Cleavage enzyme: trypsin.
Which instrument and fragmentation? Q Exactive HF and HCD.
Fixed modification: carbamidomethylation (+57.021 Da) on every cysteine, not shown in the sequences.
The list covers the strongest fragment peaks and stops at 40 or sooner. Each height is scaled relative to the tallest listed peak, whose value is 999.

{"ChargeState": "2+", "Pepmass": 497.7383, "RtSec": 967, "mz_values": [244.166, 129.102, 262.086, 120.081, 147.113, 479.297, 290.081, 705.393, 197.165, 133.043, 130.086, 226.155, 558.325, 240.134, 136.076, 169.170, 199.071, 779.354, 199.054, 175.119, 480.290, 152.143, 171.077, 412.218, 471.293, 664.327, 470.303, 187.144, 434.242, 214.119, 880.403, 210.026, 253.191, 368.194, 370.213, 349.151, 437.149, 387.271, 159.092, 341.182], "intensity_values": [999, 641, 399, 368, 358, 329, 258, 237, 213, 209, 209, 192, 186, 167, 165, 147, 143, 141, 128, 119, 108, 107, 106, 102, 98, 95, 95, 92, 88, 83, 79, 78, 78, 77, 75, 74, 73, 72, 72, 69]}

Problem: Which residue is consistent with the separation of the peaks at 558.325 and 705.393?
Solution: Delta = 147.068; match: phenylalanine (F) (residue mass 147.068).

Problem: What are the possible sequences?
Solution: CEFSGGIPK
Estimated probability: 0.99

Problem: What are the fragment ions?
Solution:
y(1)	147.113
y(2)	244.166
y(5)	471.293
y(6)	558.325
y(7)	705.393
b(2)	290.081
b(3)	437.149
y(1)-H2O	129.102
y(1)-NH3	130.086
y(2)-H2O	226.155
a(1)	133.043
a(2)	262.086
internal FSGG	349.151
immonium F	120.081

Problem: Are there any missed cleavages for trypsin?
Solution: Missed sites: 0.

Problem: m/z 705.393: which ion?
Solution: At m/z 705.393: y(7), corresponding to the last 7 residues (FSGGIPK), charge 1+.

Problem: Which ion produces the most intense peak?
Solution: The peak at m/z 244.166 is y(2): the last 2 residues (PK), charge 1+.

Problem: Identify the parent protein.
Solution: MAP7 domain-containing protein 2 (MAP7D2, Q96T17), residues 278 to 286.